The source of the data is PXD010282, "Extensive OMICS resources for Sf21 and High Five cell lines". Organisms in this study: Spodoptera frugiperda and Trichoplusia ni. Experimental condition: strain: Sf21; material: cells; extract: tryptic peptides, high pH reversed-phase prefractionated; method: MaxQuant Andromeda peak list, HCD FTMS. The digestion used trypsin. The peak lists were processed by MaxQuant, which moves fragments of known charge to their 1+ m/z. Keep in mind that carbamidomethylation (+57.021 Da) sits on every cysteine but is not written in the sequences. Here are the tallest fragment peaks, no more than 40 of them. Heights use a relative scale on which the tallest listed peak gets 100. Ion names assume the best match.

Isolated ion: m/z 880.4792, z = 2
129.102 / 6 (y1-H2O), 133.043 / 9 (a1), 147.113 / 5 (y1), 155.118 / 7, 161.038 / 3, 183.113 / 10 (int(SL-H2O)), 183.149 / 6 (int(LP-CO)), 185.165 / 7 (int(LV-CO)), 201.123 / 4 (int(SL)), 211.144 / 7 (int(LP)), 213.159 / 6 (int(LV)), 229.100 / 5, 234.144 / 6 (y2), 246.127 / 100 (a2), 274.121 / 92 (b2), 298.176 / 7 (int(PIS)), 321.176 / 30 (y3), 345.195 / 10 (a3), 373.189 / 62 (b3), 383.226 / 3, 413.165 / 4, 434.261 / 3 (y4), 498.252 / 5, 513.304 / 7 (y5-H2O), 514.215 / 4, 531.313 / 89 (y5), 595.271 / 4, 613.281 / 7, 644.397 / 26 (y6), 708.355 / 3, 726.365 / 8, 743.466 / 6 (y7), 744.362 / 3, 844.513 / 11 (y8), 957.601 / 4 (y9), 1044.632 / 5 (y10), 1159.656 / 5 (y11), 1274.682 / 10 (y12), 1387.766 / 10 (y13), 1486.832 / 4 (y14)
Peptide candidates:
1. CLVLDDSLTVLPISSK	0.99
PTMs: only the fixed ones
Precursor error: +0.1 ppm
Matched intensity: 90%
Precursor neutral mass: 1758.944 Da